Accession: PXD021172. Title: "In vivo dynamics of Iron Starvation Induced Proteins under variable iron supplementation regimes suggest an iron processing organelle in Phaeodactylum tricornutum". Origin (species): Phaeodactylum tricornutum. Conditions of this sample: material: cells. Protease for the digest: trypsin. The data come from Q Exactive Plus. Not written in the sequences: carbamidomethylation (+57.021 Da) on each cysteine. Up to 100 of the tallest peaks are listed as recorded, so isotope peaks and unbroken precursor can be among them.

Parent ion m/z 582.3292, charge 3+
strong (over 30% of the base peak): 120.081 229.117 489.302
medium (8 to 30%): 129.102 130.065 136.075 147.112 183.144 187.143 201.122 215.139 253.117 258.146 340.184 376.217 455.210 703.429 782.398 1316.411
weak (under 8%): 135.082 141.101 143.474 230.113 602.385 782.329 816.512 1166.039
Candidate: VEVDPIEFLTIITQK (secure)
Modified residues: none; Molecular formula: C81H133N17O25; Precursor error: -0.0 ppm; Cleavages seen: 8 of 14; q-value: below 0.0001; Species: Phaeodactylum tricornutum; Order taken from the database: V1-E2, V3-E7, T13-Q14
Fragment annotation: 120.081 (immonium F), 129.102 (y1-H2O+), 147.112 (y1+), 187.143 (int LT-CO), 201.122 (a2+), 215.139 (int LT), 229.117 (b2+), 230.113 (int TQ), 258.146 (y2-NH3+), 340.184 (int PIE), 376.217 (y3+), 455.210 (int DPIE), 489.302 (y4+), 602.385 (y5+), 703.429 (y6+), 782.398 (b7+), 816.512 (y7+)